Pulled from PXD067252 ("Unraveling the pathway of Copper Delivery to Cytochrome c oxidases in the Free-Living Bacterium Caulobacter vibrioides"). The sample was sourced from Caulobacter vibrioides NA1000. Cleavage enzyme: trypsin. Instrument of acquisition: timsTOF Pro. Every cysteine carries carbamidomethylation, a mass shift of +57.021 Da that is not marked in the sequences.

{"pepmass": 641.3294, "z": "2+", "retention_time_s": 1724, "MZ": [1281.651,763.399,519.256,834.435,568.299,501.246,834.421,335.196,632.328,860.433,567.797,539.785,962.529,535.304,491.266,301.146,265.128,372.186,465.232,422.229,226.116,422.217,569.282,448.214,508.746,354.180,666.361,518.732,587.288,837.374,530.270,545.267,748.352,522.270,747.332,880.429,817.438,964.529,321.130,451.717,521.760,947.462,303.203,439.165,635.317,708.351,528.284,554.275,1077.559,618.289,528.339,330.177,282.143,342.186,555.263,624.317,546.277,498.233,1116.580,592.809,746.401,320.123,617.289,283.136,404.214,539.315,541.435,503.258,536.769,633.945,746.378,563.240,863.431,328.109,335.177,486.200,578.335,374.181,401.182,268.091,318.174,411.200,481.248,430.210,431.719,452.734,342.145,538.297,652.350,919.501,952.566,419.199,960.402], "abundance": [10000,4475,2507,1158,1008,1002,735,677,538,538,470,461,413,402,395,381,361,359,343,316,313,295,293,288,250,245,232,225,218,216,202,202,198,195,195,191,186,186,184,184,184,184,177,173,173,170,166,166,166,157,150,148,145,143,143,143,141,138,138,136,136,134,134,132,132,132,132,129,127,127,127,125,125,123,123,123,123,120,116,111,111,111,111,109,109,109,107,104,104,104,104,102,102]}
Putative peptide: FGDKAPMISSTK, probability 99%
Formula: C56H92N14O18S | Monoisotopic mass: 1280.6435 Da | Error: +0.6 ppm | Share of listed intensity explained: 67% | Backbone bonds with an ion: 9 of 11 | Protein: 3-oxoacyl-[acyl-carrier-protein] synthase 1 (CCNA_03835, A0A0H3CCM3) | Protein positions: 316-327
Marked peaks: 335.196 [y3], 422.229 [y4], 535.304 [y5], 666.361 [y6], 763.399 [y7], 834.435 [y8], 962.529 [y9], 1077.559 [y10], 567.797 [y11^2], 320.123 [b3], 448.214 [b4], 519.256 [b5], 374.181 [b7^2], 860.433 [b8], 947.462 [b9], 404.214 [y4-H2O], 746.378 [y7-NH3], 530.270 [y10-H2O^2], 1116.580 [y11-H2O], 430.210 [b4-H2O], 501.246 [b5-H2O], 465.232 [b9-H2O^2], 508.746 [b10-H2O^2], 632.328 [precursor-H2O^2], 1281.651 [precursor], 342.186 [internal-PMI], 372.186 [internal-GDKA]